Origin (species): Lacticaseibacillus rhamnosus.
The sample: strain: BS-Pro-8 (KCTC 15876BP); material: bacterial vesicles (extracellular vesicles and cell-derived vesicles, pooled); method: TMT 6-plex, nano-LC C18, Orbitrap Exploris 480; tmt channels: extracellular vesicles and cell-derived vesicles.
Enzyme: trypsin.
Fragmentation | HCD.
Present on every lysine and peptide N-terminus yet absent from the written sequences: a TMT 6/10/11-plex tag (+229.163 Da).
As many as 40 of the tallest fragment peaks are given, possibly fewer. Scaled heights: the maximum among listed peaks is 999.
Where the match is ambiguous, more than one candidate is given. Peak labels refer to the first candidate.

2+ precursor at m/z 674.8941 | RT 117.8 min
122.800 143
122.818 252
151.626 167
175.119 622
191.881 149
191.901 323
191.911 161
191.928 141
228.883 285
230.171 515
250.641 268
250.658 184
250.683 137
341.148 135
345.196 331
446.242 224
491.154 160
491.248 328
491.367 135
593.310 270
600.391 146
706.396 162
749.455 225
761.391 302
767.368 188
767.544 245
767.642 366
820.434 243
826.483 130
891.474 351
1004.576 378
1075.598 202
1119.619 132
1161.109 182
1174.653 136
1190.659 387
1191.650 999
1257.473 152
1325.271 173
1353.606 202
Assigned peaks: 175.12: y1 +R; 345.20: b1 +D; 593.31: b3 +FT; 706.40: b4 +I; 820.43: b5 +N; 891.47: b6 +A; 1075.60: b8 +LA; 1174.65: b9 +V; 230.17: whole tag
Proposed peptide: DFTINALAVR
Chance of being right: 99%
PTMs: only the fixed ones | Molecular formula: C58[13C]4H102N15[15N]O17 | Precursor error: +1.7 ppm | Intensity explained: 28% | From protein: CCA-adding enzyme (cca, A0AB74ID47) | Protein positions: 117-126 | Precursor neutral mass: 1347.774 Da | Order taken from the database: F2-T3, L7-A8